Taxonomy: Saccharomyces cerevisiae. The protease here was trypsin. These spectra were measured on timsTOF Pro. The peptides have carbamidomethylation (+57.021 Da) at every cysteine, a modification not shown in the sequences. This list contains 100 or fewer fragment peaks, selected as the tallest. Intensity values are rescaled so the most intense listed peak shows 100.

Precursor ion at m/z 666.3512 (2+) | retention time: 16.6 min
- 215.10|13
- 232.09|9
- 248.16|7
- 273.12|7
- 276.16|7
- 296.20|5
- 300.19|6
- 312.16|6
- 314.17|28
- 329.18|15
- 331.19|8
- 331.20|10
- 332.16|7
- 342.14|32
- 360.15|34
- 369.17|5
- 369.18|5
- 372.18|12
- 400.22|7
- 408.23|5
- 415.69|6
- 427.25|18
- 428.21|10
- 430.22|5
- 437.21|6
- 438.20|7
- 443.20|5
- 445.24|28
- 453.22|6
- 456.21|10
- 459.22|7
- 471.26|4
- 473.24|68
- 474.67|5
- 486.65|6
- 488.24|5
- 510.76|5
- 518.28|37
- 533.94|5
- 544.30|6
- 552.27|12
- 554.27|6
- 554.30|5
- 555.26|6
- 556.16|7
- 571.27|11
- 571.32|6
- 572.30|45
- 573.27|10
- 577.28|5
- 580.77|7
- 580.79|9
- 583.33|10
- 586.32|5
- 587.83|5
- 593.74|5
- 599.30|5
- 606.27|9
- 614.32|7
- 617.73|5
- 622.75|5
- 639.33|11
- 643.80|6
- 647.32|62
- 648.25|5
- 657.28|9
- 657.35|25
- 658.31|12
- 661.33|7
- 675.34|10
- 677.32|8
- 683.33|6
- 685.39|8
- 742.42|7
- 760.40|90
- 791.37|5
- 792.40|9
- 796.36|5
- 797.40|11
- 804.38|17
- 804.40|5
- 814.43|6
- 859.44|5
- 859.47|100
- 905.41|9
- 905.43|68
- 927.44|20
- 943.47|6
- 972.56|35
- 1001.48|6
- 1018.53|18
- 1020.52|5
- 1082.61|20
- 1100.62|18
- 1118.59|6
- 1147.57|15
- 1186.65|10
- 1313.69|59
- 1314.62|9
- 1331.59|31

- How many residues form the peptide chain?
  Length: 12 residues.

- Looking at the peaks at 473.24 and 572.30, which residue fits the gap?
  The gap amounts to 99.06; the matching residue is valine (V) at residue mass 99.07.

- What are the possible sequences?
  SGSQLVIEEIEK
Assignment confidence: good

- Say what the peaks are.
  {"232.09": "b3", "273.12": "internal GSQ", "276.16": "y2", "329.18": "internal SQL", "332.16": "a4", "342.14": "b4-H2O", "360.15": "b4", "372.18": "internal IEE", "445.24": "a5", "456.21": "b5-NH3", "473.24": "b5", "518.28": "y4", "554.30": "b6-H2O", "572.30": "b6", "647.32": "y5", "657.35": "parent-H2O^2", "685.39": "b7", "760.40": "y6", "797.40": "b8-NH3", "814.43": "b8", "859.47": "y7", "943.47": "b9", "972.56": "y8", "1082.61": "y9-H2O", "1100.62": "y9"}

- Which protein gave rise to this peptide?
  Rho-type GTPase-activating protein 1 (RGA1, P39083), residues 831 to 842.